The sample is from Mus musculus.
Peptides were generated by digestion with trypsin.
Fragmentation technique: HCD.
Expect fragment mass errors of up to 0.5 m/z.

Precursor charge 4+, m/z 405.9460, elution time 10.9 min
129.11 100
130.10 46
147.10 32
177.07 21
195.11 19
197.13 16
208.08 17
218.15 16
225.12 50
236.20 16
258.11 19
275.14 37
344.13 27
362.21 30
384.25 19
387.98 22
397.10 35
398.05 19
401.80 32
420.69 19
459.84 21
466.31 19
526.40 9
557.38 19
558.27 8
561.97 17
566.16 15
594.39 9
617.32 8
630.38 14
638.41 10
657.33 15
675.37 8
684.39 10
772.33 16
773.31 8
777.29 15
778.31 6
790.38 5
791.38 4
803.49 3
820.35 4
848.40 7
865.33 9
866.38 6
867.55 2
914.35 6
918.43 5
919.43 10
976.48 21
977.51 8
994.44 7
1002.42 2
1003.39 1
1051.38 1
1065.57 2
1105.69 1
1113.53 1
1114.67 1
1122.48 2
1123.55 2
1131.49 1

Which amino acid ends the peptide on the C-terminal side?
Lysine, written K.

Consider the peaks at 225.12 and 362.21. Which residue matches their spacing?
That is a gap of 137.09, so it matches histidine (H) (residue mass 137.06).

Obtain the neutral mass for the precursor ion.
1619.755 Da, the result of (m/z minus 1.00728) times 4.

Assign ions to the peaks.
ion	m/z
y1-H2O	129.11
y1	147.10
a2	197.13
b2	225.12
y2-NH3	258.11
y2	275.14
b3-H2O	344.13
b3	362.21
precursor-H2O^4+	401.80
y11^3+	420.69
y8^2+	459.84
y12^3+	466.31
y10^2+	561.97
y5	617.32
y11^2+	630.38
b11^2+	638.41
a6	675.37
y7	803.49
y8	918.43
y9	1065.57
y10	1122.48

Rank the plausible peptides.
* SHHHGFDADRDAKK: confident, 99%

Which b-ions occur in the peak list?
b2, b3 and b11.

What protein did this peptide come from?
Annexin A13 (Anxa13, Q99JG3), residues 10 to 23.

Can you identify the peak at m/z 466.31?
m/z 466.31 is assigned as y12^3+, that is, the last 12 residues (HHGFDADRDAKK), charge 3+.